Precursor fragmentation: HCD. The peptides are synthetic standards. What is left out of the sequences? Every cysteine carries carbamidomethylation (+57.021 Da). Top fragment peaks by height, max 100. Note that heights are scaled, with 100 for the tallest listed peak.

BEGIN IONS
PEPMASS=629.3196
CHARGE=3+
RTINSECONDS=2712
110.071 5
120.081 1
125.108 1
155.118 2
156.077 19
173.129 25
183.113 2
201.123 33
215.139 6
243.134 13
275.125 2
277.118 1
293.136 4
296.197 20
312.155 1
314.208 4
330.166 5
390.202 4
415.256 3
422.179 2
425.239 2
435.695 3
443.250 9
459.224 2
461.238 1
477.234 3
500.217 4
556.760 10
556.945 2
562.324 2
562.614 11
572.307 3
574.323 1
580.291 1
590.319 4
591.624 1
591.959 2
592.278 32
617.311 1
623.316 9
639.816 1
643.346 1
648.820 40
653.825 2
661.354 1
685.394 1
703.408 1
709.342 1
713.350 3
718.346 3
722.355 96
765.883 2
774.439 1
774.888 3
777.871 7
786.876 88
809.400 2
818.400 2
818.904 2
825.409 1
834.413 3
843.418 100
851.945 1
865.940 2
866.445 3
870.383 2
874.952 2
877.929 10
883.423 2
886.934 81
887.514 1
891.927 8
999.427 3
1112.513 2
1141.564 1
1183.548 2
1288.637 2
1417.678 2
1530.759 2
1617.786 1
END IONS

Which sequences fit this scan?
LSLEFLAIEYREEHH
Assignment confidence: almost certain

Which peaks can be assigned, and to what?
H immonium (110.071), F immonium (120.081), y1 (156.077), a2 (173.129), b2-H2O (183.113), b2 (201.123), internal-LE-CO (215.139), internal-LE (243.134), y2-H2O (275.125), internal-EF (277.118), y2 (293.136), b3-H2O (296.197), internal-SLE-H2O (312.155), b3 (314.208), internal-SLE (330.166), internal-LEF (390.202), a4 (415.256), y3 (422.179), b4-H2O (425.239), y6(2+) (435.695), b4 (443.250), internal-EFLA (461.238), internal-SLEF (477.234), y7(2+) (500.217), y8(2+) (556.760), a5 (562.324), y13(3+) (562.614), b5-H2O (572.307), b5 (590.319), y14(3+) (591.624), y14(3+) M+1 (591.959), y9(2+) (592.278), precursor-H2O(3+) (623.316), y10-H2O(2+) (639.816), y10(2+) (648.820), b6-H2O (685.394), b6 (703.408), y11-H2O(2+) (713.350), y11(2+) (722.355), b7 (774.439), y12-H2O(2+) (777.871), y12(2+) (786.876), y13-H2O(2+) (834.413), y13(2+) (843.418), b14(2+) (865.940), b14(2+) M+1 (866.445), y6 (870.383), y14-H2O(2+) (877.929), y14(2+) (886.934), y7 (999.427), y8 (1112.513), y9 (1183.548)